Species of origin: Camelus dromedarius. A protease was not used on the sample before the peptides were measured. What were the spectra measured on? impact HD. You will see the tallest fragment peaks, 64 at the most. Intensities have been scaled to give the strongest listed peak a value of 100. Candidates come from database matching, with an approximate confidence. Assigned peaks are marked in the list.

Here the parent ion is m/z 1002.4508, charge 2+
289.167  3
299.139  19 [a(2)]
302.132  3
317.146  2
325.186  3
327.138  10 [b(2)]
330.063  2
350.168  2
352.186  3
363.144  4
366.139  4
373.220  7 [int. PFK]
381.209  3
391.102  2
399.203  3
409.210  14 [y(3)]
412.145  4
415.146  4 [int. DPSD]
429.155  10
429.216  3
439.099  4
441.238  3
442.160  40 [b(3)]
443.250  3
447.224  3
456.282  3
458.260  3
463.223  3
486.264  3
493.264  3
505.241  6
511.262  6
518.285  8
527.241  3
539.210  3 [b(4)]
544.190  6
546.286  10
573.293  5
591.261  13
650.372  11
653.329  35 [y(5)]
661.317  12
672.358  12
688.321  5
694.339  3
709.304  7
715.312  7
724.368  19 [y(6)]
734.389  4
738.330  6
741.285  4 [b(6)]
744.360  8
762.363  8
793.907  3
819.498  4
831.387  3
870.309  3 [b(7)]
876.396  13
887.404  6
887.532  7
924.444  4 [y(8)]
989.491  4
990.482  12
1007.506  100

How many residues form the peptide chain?
17 residues in total.

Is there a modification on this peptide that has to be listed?
No modification to report.

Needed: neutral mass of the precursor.
2002.887 Da; that is (m/z − 1.00728) times 2.

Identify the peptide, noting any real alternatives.
  YYDPSDEPIAEAPFKFD (0.99)

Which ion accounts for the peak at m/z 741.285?
Peak at m/z 741.285, assigned b(6): the first 6 residues (YYDPSD), charge 1+.